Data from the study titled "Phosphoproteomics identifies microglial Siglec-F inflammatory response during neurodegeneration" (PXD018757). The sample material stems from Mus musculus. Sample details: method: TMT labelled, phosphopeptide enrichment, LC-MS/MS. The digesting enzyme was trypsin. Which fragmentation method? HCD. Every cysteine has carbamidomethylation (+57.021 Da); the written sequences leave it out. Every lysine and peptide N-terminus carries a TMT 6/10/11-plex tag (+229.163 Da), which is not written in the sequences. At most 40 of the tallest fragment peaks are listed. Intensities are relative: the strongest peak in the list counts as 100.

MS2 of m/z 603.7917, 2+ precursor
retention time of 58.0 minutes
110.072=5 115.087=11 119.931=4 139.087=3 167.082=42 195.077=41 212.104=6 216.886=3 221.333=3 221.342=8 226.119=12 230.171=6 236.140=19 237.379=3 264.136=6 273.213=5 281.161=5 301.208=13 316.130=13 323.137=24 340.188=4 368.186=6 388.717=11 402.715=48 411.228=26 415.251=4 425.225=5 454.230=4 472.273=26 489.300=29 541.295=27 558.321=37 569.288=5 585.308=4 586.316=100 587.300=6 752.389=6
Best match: ANGNPS[+79.9663]PQL, 99%
Theoretical neutral mass: 1205.5645 Da
Precursor mass error: +3.6 ppm
Explained intensity: 36%
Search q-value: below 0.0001
Residues the ladder does not order: P5-L9
Identified fragments: 586.316 b4, 558.321 a4, 472.273 b3, 301.208 b1, 230.171 tag ion, 752.389 b6-H3PO4, 273.213 a1, 569.288 b4-NH3, 415.251 b2, 340.188 y3-NH3